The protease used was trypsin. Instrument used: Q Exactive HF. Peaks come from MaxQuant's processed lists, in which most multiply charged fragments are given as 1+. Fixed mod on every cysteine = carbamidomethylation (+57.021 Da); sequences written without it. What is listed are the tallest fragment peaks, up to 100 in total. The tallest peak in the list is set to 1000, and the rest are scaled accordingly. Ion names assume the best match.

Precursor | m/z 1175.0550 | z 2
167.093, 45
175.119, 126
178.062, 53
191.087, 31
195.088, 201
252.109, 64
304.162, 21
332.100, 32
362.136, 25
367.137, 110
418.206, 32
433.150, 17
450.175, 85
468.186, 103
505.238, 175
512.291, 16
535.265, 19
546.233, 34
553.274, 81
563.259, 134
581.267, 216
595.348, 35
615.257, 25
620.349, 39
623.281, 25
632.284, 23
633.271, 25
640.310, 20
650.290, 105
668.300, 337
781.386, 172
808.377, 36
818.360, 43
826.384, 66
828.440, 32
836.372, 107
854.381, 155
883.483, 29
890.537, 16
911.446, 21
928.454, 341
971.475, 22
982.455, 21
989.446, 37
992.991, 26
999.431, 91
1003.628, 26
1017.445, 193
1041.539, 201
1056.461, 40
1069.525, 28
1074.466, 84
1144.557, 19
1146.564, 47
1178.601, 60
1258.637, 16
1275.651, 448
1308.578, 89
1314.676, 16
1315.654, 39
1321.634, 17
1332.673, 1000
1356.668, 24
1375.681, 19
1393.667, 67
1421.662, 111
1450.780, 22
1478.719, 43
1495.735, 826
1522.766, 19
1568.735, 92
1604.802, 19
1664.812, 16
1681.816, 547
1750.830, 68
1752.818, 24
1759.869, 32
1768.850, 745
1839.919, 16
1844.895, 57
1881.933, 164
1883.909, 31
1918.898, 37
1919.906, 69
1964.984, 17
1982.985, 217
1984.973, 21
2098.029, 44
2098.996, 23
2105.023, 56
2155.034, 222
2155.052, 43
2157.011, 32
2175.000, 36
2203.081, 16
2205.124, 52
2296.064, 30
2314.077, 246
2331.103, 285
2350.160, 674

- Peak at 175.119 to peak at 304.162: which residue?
  Gap 129.043: glutamate (E), residue mass 129.043.

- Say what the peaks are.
  175.119 → y1
304.162 → y2
418.206 → y3
505.238 → y4
781.386 → y6
928.454 → y7
1041.539 → y8
1178.601 → y9
1275.651 → y10
1332.673 → y11
1495.735 → y12
1768.850 → y14
1881.933 → y15
1982.985 → y16
2155.034 → y18
195.088 → b2
252.109 → b3
367.137 → b4
468.186 → b5
581.267 → b6
668.300 → b7
854.381 → b8
1017.445 → b9
1074.466 → b10
1308.578 → b12
1421.662 → b13
1568.735 → b14
1681.816 → b15
1844.895 → b16
2175.000 → b19
1315.654 → y11-NH3
1478.719 → y12-NH3
1750.830 → y14-H2O
1964.984 → y16-H2O
450.175 → b5-H2O
563.259 → b6-H2O
650.290 → b7-H2O
836.372 → b8-H2O
999.431 → b9-H2O
1056.461 → b10-H2O
167.093 → a2
553.274 → a6
640.310 → a7
826.384 → a8
989.446 → a9
1393.667 → a13

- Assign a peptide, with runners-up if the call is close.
  GHGDTLSWYGPHLFLYSNER [almost certain]